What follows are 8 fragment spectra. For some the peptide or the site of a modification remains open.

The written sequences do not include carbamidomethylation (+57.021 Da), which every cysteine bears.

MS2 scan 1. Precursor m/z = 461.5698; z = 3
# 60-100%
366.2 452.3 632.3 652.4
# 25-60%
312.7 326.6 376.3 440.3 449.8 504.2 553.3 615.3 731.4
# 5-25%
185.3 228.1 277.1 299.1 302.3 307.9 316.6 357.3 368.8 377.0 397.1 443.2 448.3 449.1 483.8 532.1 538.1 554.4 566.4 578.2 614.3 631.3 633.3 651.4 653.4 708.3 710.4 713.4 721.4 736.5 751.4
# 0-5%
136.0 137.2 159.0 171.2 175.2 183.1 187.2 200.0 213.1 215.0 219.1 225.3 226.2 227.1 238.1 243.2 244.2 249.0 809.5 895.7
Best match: K(+8)FGDPVVQSDM(ox)K(+8)
Match probability: 99%
Taxon: Homo sapiens; Order taken from the database: K1-G3, D4-P5, M11-K12
Labelled peaks:
652.4 b6
366.2 y6++
632.3 y5
376.3 b7++
440.3 b8++
504.2 y4
731.4 y6
615.3 b11++ or y5-NH3
326.6 b6++
553.3 b5
357.3 y6-H2O++
653.4 b6 13C
483.8 b9++
614.3 y5-H2O
751.4 b7
633.3 y5 13C
554.4 b5 13C
713.4 y6-H2O
277.1 b5++
302.3 y2
137.2 y1-H2O
171.2 b3++

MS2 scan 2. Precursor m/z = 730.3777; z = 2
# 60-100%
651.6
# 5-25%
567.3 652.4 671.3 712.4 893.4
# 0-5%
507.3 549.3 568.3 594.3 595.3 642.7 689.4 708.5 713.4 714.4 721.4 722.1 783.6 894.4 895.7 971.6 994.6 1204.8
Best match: GTPPLTPSDSPQTR(+6)
Match probability: 90%
Taxon: Homo sapiens; Order taken from the database: G1-T2, P3-T6, P7-D9, P11-R14
Labelled peaks:
651.6 y12++
893.4 y8
567.3 b6
721.4 precursor-H2O++
894.4 y8 13C
594.3 y5
549.3 b6-H2O
507.3 y4
568.3 b6 13C
595.3 y5 13C

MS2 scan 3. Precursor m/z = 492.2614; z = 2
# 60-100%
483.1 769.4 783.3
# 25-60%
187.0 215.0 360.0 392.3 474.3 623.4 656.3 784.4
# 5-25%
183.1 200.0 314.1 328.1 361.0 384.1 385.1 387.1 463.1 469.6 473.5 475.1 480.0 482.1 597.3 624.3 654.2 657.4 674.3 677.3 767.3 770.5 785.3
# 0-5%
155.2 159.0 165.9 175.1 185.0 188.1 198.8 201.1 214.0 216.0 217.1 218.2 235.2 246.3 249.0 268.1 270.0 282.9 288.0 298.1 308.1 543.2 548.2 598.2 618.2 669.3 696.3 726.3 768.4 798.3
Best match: DTAVQGNIR(+10)
Match probability: 50%
Other possibilities: something else 50%
Labelled peaks:
483.1 precursor-H2O++
597.3 y5
384.1 y7++
387.1 b4
767.3 y7
669.3 b7-NH3
696.3 y6
598.2 y5 13C
217.1 b2
185.0 y1
298.1 y2
270.0 b3-H2O
288.0 b3

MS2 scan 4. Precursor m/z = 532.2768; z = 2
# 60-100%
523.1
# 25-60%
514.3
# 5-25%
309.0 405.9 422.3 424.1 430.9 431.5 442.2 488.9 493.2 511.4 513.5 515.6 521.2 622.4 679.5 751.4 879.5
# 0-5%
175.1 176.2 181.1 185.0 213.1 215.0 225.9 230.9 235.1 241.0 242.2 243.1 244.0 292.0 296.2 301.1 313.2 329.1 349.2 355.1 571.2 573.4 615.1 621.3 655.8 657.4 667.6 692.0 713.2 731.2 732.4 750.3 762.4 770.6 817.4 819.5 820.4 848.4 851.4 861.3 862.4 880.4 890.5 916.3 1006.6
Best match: SPQEEALQR(+6)
Match probability: 99%
Taxon: Homo sapiens; Order taken from the database: Q8-R9
Labelled peaks:
523.1 precursor-H2O++
488.9 y8++
751.4 y6
622.4 y5
493.2 y4
442.2 b4
424.1 b4-H2O
879.5 y7
309.0 y2
422.3 y3
862.4 y7-NH3
571.2 b5
185.0 b2
880.4 y7 13C

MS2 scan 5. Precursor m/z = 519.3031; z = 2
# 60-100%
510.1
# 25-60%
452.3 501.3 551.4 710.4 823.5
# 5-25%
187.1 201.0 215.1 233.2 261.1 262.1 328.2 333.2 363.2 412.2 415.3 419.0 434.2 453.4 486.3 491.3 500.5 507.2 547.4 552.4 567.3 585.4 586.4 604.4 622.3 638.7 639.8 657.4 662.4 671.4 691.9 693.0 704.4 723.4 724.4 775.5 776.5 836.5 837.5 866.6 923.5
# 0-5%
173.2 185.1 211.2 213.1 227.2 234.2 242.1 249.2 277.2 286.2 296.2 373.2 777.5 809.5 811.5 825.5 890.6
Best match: ISLTHSLTR(+10)
Match probability: 80%
Other possibilities: something else 20%
Labelled peaks:
510.1 precursor-H2O++
486.3 y4
201.0 b2
415.3 b4
296.2 b3-H2O
825.5 a8
173.2 a2
185.1 y1

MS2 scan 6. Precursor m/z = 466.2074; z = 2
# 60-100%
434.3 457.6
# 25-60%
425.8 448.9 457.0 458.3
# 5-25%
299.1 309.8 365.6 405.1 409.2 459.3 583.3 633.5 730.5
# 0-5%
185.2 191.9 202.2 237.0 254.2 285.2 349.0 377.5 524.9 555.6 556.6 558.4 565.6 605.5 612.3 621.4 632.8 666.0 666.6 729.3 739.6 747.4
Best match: NSM(ox)FHNR(+10)
Match probability: 99%
Taxon: Homo sapiens; Order taken from the database: F4-H5
Labelled peaks:
457.6 precursor-H2O++
409.2 y6++
299.1 y2
583.3 y4
365.6 y5++
730.5 y5
349.0 b3
202.2 b2
185.2 y1
729.3 b6-H2O

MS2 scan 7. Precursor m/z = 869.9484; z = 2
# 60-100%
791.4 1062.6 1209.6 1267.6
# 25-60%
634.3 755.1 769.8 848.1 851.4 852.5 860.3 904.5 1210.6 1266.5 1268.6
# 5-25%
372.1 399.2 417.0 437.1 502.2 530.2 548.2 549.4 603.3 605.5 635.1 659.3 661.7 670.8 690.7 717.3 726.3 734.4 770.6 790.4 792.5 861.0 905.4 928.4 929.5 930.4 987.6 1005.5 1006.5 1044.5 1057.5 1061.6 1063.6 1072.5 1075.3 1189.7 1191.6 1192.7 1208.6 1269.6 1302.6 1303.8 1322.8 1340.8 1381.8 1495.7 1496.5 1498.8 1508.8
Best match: TGEEIFGTIGMR(+10)PNAK(+8)
Match probability: 98%
Taxon: Homo sapiens; Order taken from the database: T1-E3, G7-T8, G10-M11, P13-K16
Labelled peaks:
791.4 y7
1209.6 y11
1062.6 y10
1210.6 y11 13C
904.5 y8
726.3 y13++
792.5 y7 13C
1063.6 y10 13C
1302.6 b12
1005.5 b10 or y9
1191.6 y11-H2O
930.4 b9-H2O
417.0 b4
437.1 y4
530.2 b5
603.3 y5
1322.8 y12
734.4 y6 or b7
1044.5 y10-H2O
905.4 y8 13C
1496.5 b14-H2O 13C
1495.7 b14-H2O
605.5 y11++
1303.8 b12 13C
399.2 b4-H2O
659.3 b6-H2O
502.2 a5
1381.8 b13-H2O

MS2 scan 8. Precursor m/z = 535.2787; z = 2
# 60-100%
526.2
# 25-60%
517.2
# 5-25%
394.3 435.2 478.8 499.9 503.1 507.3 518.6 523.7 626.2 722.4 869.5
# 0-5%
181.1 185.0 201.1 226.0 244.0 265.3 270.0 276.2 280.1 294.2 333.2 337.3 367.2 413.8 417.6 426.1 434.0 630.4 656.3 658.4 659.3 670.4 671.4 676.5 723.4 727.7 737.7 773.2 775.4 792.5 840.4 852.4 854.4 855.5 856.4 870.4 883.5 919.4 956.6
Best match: LSM(ox)SQLNEK(+4)
Match probability: 99%
Taxon: Homo sapiens; Order taken from the database: N7-K9
Labelled peaks:
526.2 precursor-H2O++
478.8 y8++
435.2 b4
722.4 y6
507.3 y4
869.5 y7
394.3 y3
723.4 y6 13C
676.5 b6
658.4 b6-H2O
956.6 y8
870.4 y7 13C

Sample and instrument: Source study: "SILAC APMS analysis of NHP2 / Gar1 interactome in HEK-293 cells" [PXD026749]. Sample source (organism): Homo sapiens. Digest: trypsin. Instrument | LTQ Orbitrap Elite. Low-resolution MS/MS; allow 0.5 m/z on fragment masses.